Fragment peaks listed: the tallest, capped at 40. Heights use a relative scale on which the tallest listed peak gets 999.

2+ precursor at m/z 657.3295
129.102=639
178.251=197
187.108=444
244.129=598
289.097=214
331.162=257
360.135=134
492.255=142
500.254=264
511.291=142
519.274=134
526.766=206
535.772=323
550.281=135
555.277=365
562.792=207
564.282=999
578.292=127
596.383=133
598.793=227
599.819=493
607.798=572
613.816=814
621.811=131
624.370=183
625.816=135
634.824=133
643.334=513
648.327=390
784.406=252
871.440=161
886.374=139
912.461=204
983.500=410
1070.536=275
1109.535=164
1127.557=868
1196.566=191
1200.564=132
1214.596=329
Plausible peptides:
1. SVGSPDQLM[+15.9949]VHK	0.70
Peak annotations: y(1)-H2O at 129.10; b(2) at 187.11; b(3) at 244.13; b(4) at 331.16; y(8)²⁺ at 492.26; y(9)-H2O²⁺ at 526.77; y(9)²⁺ at 535.77; y(10)-H2O²⁺ at 555.28; y(10)²⁺ at 564.28; y(11)²⁺ at 613.82; prec-H2O²⁺ at 648.33; y(8) at 983.50; y(9) at 1070.54; y(10)-H2O at 1109.54; y(10) at 1127.56

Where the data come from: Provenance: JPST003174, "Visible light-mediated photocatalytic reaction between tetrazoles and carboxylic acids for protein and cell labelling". Enzymatic digestion was performed using trypsin. The method of fragmentation was HCD.